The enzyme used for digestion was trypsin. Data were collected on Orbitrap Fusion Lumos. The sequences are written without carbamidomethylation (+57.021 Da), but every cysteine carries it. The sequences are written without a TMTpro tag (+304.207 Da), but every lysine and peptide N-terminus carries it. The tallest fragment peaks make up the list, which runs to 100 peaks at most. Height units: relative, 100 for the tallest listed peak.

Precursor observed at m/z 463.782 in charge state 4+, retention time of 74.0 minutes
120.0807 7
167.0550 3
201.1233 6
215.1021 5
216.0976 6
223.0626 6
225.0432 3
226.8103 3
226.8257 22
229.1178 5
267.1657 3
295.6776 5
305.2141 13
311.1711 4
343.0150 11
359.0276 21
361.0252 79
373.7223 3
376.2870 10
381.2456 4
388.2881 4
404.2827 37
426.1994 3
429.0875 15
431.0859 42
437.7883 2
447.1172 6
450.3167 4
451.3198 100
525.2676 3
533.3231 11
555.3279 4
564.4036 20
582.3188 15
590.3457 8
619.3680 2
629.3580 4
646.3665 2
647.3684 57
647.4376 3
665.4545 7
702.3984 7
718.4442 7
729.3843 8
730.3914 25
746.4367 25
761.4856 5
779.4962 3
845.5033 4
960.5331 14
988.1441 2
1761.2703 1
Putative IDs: {"VEGGVVDLNTLK": 0.99}
Modified residues: only the fixed ones; Formula: C70[13C]14H144N16[15N]4O25; Calculated monoisotopic mass: 1851.0963 Da; Intensity explained: 53%; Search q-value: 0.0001; Precursor neutral mass: 1851.099 Da; Residues the ladder does not order: none
Fragment matches: 451.32 y_1, 647.37 b_4, 404.28 b_1, 746.44 b_5, 564.40 y_2, 960.53 b_7, 305.21 whole tag, 533.32 b_2, 376.29 a_1, 590.35 b_3, 718.44 a_5, 665.45 y_3, 216.10 int. NT, 201.12 int. DL-CO, 229.12 int. DL, 761.49 y_4-H2O, 215.10 int. VD, 629.36 b_4-H2O, 845.50 b_6, 381.25 y_4-H2O(2+), 647.44 y_3-H2O, 779.50 y_4, 437.79 y_5-H2O(2+)